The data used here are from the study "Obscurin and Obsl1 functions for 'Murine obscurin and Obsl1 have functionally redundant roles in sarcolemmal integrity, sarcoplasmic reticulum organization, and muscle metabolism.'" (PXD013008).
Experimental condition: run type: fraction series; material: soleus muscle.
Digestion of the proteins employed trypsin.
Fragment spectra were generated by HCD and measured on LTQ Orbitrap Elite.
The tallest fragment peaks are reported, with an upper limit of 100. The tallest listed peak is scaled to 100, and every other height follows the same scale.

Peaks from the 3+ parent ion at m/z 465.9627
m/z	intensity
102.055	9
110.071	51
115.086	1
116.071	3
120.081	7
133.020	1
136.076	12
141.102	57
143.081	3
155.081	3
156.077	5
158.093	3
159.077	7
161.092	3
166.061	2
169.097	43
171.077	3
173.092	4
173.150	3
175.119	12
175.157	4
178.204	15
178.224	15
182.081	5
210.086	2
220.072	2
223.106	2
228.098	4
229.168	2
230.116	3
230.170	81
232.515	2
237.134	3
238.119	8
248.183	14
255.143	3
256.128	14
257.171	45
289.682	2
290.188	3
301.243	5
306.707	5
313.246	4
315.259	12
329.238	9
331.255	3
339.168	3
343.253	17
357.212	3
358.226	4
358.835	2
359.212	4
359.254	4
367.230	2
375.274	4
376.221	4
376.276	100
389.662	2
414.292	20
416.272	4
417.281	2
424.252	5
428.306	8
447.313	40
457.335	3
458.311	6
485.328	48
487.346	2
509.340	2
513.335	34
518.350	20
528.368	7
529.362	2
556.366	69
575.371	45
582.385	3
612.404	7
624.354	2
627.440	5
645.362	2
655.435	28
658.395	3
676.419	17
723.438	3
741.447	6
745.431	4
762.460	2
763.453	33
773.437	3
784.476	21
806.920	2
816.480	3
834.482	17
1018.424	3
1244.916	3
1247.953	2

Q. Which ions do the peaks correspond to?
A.
y1 +K(+229.16) 376.276
y2 +H 513.335
y2²⁺ 257.171
y3 +V 612.404
y3²⁺ 306.707
y4 +E 741.447
b1 +(+229.16)-I 343.253
b2 +A 414.292
b3 +A 485.328
b4 +A 556.366
b5 +V 655.435
b6 +E 784.476
y4-H2O 723.438
a1 315.259
a3 457.335
a4 528.368
a5 627.440
internal AA-CO 115.086
internal AA 143.081
internal VH 237.134
imm E 102.055
imm H 110.071
intact tag 230.170

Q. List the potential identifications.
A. (+229.16)-IAAAVEVHK(+229.16) (confidence 99%)

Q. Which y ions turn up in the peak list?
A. y1, y2, y3 and y4.